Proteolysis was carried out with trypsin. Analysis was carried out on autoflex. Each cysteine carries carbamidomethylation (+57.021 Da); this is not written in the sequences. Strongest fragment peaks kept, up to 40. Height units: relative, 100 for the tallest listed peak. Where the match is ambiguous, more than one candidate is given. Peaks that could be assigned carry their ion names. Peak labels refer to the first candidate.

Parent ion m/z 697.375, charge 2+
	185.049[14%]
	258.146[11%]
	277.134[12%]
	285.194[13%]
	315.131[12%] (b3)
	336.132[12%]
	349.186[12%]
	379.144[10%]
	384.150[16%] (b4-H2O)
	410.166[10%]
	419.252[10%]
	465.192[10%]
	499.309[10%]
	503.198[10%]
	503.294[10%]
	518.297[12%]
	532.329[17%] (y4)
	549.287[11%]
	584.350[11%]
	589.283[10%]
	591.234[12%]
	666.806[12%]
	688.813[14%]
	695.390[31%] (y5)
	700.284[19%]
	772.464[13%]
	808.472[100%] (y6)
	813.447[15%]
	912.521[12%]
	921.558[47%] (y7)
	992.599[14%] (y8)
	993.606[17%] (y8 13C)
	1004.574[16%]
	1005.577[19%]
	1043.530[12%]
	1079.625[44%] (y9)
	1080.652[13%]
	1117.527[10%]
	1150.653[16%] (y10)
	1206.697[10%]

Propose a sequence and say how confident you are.
NEASALLYLLMR (high, 99%)